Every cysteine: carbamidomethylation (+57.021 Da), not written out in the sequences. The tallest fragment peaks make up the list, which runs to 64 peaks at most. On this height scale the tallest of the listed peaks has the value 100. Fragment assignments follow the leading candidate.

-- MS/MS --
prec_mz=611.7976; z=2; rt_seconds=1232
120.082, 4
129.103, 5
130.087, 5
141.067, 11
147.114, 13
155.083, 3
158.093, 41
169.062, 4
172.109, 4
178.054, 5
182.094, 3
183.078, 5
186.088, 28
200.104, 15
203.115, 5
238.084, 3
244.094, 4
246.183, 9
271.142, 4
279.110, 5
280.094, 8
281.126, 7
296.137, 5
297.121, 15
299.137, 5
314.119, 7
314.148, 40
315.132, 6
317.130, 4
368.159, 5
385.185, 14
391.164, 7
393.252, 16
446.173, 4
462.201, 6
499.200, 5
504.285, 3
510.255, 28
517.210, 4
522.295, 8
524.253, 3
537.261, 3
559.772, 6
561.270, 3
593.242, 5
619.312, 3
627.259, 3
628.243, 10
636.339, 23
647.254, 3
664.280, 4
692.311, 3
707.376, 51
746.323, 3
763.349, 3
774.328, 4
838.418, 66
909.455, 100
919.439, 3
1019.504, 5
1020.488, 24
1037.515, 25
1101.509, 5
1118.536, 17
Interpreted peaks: y1 +K 147.114, y2 +V 246.183, y3 +F 393.252, y4 +E 522.295, y5 +N 636.339, y6 +A 707.376, y7 +M 838.418, y8 +A 909.455, y9 +Q 1037.515, b2 +NA 186.088, b3 +Q 314.148, b4 +A 385.185, y1-H2O 129.103, y1-NH3 130.087, y4-H2O 504.285, y5-NH3 619.312, y9-H2O 1019.504, y9-NH3 1020.488, y9-H2O(2+) 510.255, b2-NH3 169.062, b3-H2O 296.137, b3-NH3 297.121, b4-NH3 368.159, b5-NH3 499.200, a2 158.093, internal AQ-CO 172.109, internal AQ 200.104, internal NE 244.094, internal AQA 271.142, internal ANE 315.132, internal MAN 317.130, internal NEF 391.164, internal MANE 446.173, internal ANEF 462.201, imm. F 120.082
What it could be:
1. NAQAMANEFVK | 0.99
Formula: C52H83N15O17S
Error: -0.5 ppm
Intensity explained: 80%
Bonds covered: 9 of 10
Source protein: Serine hydroxymethyltransferase (glyA, A0A2C9CE24)
Taxon: Kuenenia stuttgartiensis

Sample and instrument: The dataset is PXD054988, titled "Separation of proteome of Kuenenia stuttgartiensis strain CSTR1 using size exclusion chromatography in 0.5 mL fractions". Sample source (organism): Candidatus Kuenenia stuttgartensis. Recorded for this sample: run type: fraction series; strain: CSTR1; material: cell extract; extract: size exclusion fraction F17 (0.5 mL); fraction: F17. The protease here was trypsin. The fragmentation method was HCD, and the measurements were made on Orbitrap Fusion.